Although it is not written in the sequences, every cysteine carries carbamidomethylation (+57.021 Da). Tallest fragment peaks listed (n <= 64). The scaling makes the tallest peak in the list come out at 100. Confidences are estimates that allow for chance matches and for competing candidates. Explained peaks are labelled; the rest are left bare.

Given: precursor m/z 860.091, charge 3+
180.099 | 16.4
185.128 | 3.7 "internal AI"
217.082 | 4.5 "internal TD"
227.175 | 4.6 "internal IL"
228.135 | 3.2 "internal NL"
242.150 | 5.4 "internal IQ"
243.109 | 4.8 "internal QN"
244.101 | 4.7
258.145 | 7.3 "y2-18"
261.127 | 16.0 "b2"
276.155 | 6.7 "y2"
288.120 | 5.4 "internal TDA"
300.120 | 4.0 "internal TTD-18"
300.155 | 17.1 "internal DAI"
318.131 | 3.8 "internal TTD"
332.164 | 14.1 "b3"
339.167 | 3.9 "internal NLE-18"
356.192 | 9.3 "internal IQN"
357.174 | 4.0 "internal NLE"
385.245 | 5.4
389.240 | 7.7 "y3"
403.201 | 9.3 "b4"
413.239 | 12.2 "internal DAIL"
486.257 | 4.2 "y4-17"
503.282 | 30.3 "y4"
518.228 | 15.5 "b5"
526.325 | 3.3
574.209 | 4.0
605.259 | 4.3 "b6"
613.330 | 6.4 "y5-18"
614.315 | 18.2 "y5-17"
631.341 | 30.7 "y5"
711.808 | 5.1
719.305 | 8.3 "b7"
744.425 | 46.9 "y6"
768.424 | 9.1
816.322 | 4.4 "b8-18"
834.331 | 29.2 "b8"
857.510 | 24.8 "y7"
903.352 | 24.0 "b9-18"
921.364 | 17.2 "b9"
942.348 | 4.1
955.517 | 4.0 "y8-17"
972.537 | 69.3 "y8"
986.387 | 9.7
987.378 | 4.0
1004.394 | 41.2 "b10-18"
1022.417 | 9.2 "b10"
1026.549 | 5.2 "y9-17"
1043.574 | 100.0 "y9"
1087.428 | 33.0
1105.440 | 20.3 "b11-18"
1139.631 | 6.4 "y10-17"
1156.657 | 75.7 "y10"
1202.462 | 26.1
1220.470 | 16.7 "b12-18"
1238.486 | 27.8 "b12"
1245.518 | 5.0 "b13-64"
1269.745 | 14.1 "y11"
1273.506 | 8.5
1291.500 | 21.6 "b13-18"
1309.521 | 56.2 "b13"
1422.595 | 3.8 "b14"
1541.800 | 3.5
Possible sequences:
1. IM[Oxidation]AADSNDSTTDAILADIIQNLEK 0.99
PTMs: oxidation on M2
Molecular formula: C107H180N28O43S
Calculated monoisotopic mass: 2577.2480 Da
Cleavages seen: 20 of 23
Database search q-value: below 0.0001
Protein: Antigen TyF1 (FUT82_14230, A0A0B7GSH7)
Residues: 112-135
Precursor neutral mass: 2577.251 Da
Order not shown by the fragments: I1-M2, T11-D12, E23-K24

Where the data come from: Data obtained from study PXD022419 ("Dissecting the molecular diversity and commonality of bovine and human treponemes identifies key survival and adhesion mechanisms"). Digestion enzyme: trypsin. What were the spectra measured on? Q Exactive.